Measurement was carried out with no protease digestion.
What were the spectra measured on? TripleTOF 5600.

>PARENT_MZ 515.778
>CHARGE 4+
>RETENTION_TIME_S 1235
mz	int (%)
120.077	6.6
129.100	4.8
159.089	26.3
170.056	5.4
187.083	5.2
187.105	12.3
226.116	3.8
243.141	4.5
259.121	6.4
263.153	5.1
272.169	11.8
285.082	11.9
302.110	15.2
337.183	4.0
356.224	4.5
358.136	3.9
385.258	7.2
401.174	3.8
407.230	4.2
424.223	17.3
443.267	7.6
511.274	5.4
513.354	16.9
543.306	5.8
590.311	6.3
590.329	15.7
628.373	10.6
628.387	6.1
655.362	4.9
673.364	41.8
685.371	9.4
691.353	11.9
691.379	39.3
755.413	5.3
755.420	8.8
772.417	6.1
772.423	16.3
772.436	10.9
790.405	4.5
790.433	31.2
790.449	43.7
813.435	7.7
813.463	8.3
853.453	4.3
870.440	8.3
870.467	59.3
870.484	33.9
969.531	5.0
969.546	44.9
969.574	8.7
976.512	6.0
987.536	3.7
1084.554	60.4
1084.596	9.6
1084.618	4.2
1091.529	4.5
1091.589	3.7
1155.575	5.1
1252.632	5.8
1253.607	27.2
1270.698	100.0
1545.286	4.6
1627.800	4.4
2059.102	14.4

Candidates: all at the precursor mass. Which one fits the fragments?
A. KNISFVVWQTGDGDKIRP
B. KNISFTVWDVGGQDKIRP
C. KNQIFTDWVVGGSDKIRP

Answer: B
b and y ions with a match: 8 for A, 20 for B and 8 for C.

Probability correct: 0.99
Peak identities:
1270.698	y11
1084.554	y10
969.546	y9
790.449	b7
673.364	b6-H2O
691.379	b6
870.484	y8
1253.607	y11-NH3
159.089	imm. W
424.223	y11+++
513.354	y4
590.329	b5
302.110	int(WD)
272.169	y2
772.436	b7-H2O
628.373	y5
685.371	y12++
813.463	y7
443.267	b4
385.258	y3
976.512	b8
1252.632	y11-H2O
511.274	parent-H2O++++
356.224	b3
1091.529	b9
243.141	b2
853.453	y8-NH3
407.230	y7++
337.183	b6-H2O++
358.136	int(GGQD)
226.116	b2-NH3